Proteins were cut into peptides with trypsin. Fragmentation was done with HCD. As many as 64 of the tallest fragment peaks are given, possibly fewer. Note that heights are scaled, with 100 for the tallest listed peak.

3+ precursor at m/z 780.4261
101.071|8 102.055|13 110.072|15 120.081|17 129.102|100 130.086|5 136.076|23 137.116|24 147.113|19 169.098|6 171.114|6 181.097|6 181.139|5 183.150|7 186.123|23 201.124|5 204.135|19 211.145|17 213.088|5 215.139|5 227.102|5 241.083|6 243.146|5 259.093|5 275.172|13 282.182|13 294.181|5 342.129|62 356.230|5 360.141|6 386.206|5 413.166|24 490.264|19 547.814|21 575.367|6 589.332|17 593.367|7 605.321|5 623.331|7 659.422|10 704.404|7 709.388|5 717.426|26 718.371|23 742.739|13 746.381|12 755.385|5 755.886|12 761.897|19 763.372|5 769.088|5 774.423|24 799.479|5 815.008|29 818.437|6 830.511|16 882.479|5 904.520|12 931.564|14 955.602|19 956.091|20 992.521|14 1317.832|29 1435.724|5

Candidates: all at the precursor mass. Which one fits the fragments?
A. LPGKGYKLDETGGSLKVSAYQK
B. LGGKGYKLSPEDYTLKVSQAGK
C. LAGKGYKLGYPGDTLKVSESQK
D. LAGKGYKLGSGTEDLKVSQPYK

Candidate B. Number of matched b and y ions: 3 for A, 22 for B, 2 for C and 1 for D.

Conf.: 99%
Ion assignments:
147.113: y1
204.135: y2
275.172: y3
490.264: y5
589.332: y6
717.426: y7
830.511: y8
931.564: y9
547.814: y10 2+
605.321: y11 2+
1435.724: y13
718.371: y13 2+
761.897: y14 2+
818.437: y15 2+
882.479: y16 2+
992.521: y18 2+
171.114: b2
356.230: b4
704.404: b7
904.520: b9
623.331: b12 2+
755.385: b14 2+
129.102: y1-H2O
130.086: y1-NH3
186.123: y2-H2O
386.206: y4-NH3
799.479: b8-H2O
746.381: b14-H2O 2+
774.423: precursor-H2O 3+
243.146: int(GGK)
342.129: int(PED)
101.071: immonium Q
102.055: immonium E
136.076: immonium Y